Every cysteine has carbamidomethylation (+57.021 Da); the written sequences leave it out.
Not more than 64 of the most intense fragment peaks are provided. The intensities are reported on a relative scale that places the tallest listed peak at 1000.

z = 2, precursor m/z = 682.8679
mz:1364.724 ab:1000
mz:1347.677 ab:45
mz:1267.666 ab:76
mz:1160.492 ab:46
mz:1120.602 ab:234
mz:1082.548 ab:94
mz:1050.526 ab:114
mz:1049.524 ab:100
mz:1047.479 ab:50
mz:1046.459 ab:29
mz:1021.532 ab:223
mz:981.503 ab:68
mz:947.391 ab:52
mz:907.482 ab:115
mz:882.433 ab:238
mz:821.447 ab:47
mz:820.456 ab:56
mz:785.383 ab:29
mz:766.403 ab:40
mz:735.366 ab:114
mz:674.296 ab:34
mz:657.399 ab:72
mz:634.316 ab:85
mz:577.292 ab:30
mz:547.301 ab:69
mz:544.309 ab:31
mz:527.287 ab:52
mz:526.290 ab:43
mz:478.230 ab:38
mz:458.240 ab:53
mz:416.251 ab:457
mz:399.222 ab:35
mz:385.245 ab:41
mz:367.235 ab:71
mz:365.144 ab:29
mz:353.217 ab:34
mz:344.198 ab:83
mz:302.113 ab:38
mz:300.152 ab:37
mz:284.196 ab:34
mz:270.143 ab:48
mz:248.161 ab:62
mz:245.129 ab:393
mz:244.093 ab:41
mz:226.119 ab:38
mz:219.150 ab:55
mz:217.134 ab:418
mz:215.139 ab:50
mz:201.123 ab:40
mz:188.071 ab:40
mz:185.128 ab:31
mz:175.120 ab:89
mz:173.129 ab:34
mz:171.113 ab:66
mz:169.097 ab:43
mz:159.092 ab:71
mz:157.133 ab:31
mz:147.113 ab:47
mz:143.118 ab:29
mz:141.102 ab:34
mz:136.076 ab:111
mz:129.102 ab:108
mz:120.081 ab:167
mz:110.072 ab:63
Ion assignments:
* 147.113 = y1 +K
* 248.161 = y2 +T
* 416.251 = y4 +PA
* 544.309 = y5 +Q
* 657.399 = y6 +L
* 820.456 = y7 +Y
* 907.482 = y8 +S
* 1021.532 = y9 +N
* 1120.602 = y10 +V
* 1267.666 = y11 +F
* 245.129 = b2 +PF
* 344.198 = b3 +V
* 458.240 = b4 +N
* 129.102 = y1-H2O
* 399.222 = y4-NH3
* 527.287 = y5-NH3
* 217.134 = a2
* 1364.724 = precursor
* 141.102 = internal-PA-CO
* 169.097 = internal-PA
* 226.119 = internal-QP
* 270.143 = internal-PAT
* 365.144 = internal-NSY
* 478.230 = internal-NSYL
* 120.081 = immonium F
* 136.076 = immonium Y
Peptide: PFVNSYLQPATK
Confidence: 0.99
Next best: none
Modified residues: none; Chemical formula: C64H97N15O18; Theoretical neutral mass: 1363.7136 Da; Matched intensity: 64%; Cleavages seen: 10 of 11; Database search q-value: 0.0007; Protein: 3-keto-steroid reductase (SMACR_07919, A0A8S8ZRR4); Protein's organism: Sordaria macrospora; Neutral mass: 1363.721 Da

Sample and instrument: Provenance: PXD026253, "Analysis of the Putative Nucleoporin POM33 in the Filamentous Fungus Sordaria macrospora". The biological material was derived from Sordaria macrospora. Proteolysis was carried out with trypsin. The spectra were recorded on Q Exactive HF. Charge deconvolution was applied to those fragments whose charge was readable.